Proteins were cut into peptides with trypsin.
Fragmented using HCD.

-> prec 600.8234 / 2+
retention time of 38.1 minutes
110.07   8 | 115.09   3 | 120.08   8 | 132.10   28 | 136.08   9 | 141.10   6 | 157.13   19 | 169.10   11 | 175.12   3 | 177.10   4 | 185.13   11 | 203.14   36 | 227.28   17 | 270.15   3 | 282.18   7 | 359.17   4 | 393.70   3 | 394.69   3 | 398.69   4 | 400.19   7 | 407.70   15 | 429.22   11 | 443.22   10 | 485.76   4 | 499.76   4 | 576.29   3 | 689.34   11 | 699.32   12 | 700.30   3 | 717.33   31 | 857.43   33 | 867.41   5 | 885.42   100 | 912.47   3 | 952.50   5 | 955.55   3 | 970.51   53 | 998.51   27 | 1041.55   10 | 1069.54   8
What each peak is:
y1 132.10
immonium Y 136.08
int. PA-CO 141.10
int. PA 169.10
y2-H2O 185.13
y2 203.14
int. PAI 282.18
b6²⁺ 359.17
b7-H2O²⁺ 398.69
b3 400.19
b7²⁺ 407.70
b8²⁺ 443.22
b9²⁺ 499.76
a6 689.34
b6-H2O 699.32
b6-NH3 700.30
b6 717.33
a8 857.43
b8-H2O 867.41
b8 885.42
a9 970.51
b9 998.51
a10 1041.55
b10 1069.54
Peptide candidates:
1) ENRPGYPAIAI: confident
Modified residues: none
Formula: C54H85N15O16
Monoisotopic mass: 1199.6299 Da
Precursor mass error: +2.0 ppm
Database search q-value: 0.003
Neutral mass: 1199.632 Da
Peptide ends: one end was not made by the enzyme
Order not shown by the fragments: E1-R3, P4-Y6